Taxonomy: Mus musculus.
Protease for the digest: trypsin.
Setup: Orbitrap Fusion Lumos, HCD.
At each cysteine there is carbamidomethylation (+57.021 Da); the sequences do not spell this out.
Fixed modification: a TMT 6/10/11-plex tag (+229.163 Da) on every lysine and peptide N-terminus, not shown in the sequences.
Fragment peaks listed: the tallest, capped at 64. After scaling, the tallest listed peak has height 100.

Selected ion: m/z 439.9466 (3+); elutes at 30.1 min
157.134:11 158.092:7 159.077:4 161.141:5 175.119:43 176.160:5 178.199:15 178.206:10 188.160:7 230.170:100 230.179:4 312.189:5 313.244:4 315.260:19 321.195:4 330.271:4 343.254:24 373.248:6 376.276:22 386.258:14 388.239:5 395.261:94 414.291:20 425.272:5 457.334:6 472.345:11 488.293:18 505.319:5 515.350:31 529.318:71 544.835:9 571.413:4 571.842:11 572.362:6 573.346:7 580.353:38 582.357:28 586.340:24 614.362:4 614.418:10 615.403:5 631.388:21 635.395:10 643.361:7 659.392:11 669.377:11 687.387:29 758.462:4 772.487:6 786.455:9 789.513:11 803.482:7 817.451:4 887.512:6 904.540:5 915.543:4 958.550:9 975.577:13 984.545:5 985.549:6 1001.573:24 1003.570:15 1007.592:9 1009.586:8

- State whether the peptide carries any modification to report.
  Negative.

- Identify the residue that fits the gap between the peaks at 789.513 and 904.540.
  Observed difference: 115.027. Matching residue: aspartate (D). Residue mass: 115.027.

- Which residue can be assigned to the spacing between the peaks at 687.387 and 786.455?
  The observed gap, 99.068, agrees with the residue mass of valine (V), 99.068.

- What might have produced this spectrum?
  IADGTVKR
Posterior probability: 0.99

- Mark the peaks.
  y1-NH3: 158.092
GT internal: 159.077
y1: 175.119
whole tag: 230.170
a1: 315.260
b1: 343.254
y5-H2O 2+: 386.258
y5 2+: 395.261
b2: 414.291
VK internal: 457.334
y7 2+: 488.293
y2-NH3: 515.350
b3: 529.318
b7 2+: 572.362
b4: 586.340
y3-NH3: 614.418
GTVK internal: 615.403
a5: 659.392
b5-H2O: 669.377
b5: 687.387
a6: 758.462
y5-NH3: 772.487
b6: 786.455
y5: 789.513
y6-NH3: 887.512
y6: 904.540
y7-NH3: 958.550
y7: 975.577

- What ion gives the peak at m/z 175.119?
  You are looking at y1 at m/z 175.119, which corresponds to the last residue (R), charge 1+.

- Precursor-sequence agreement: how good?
  The error is -0.2 ppm, given a calculated m/z of 439.9467.

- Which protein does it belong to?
  Estradiol 17 beta-dehydrogenase 5 (Akr1c6, P70694), residues 69 to 76.

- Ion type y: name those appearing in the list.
  y1, y5, y6 and y7.